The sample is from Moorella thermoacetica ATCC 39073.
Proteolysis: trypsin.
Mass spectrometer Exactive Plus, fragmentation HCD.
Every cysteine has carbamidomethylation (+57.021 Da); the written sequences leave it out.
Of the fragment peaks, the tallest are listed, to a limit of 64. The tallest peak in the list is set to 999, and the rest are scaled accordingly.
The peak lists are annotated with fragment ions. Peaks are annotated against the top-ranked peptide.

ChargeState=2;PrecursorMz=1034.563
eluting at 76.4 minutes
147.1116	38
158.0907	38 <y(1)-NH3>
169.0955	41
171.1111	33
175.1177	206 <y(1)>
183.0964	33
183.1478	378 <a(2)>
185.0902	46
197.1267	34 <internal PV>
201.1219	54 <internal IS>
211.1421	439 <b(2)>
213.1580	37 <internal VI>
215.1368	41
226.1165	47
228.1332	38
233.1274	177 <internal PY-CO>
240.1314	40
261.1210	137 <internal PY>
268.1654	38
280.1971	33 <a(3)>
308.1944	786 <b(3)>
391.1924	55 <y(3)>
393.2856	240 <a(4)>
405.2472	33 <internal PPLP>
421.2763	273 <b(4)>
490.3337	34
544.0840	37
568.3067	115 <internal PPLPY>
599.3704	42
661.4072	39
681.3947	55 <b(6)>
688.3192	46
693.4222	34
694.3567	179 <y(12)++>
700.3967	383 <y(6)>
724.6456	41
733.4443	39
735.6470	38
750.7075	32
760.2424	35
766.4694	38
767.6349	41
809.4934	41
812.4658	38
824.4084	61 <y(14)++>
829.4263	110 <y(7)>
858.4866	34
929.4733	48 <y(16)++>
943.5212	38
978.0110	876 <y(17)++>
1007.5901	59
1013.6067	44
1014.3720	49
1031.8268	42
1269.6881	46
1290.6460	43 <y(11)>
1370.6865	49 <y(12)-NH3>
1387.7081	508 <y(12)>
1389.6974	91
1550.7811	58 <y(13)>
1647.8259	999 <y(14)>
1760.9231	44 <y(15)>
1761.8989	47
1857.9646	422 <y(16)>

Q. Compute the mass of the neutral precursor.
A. 2067.111 Da, obtained as 2 × (m/z − 1.00728).

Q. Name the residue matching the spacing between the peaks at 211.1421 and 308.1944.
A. The spacing of 97.0523 matches proline (P), whose residue mass is 97.0528.

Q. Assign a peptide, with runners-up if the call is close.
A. LPPLPYPYNALEPVISER (confidence 0.99)

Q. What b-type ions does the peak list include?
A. b2, b3, b4 and b6.

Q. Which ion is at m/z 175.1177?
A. At m/z 175.1177: y(1), corresponding to the last residue (R), charge 1+.

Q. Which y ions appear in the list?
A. y1, y3, y6, y7, y11, y12, y13, y14, y15, y16 and y17.

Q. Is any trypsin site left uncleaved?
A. Zero missed sites.